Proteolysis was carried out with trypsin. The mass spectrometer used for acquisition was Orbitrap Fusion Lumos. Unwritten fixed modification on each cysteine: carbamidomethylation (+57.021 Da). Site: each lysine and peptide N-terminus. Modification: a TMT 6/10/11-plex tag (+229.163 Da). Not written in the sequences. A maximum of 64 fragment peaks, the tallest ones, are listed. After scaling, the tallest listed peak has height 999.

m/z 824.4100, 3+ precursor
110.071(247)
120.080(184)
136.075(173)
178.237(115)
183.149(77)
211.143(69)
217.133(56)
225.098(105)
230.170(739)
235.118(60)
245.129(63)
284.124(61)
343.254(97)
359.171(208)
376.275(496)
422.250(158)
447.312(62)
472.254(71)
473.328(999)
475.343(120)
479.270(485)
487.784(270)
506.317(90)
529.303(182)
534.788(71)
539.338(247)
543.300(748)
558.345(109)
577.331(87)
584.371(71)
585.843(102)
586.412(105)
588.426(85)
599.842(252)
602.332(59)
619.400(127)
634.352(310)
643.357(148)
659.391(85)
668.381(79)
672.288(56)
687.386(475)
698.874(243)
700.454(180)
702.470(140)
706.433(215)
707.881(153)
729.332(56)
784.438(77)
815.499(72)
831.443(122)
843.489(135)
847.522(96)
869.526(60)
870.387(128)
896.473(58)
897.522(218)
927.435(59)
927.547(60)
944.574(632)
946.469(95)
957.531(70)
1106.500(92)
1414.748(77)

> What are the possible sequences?
- GISAEPLFTGYCDYEYK (very high)

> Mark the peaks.
230.170 = cleaved tag, 376.275 = y(1), 687.386 = b(5), 539.338 = y(2), 897.522 = b(7), 120.080 = immonium F, 136.075 = immonium Y, 831.443 = y(4), 558.345 = b(4), 946.469 = y(5), 1106.500 = y(6), 659.391 = a(5), 668.381 = y(3), 784.438 = b(6), 869.526 = a(7)
Likely co-fragmented peptide: LYLSHNQLSEIPFNLPK, charge 3, m/z 824.47; its peaks: 473.328 = y(2), 506.317 = b(2), 586.412 = y(3), 619.400 = b(3), 700.454 = y(4), 706.433 = b(4), 843.489 = b(5), 847.522 = y(5), 944.574 = y(6), 957.531 = b(6), 1414.748 = b(10)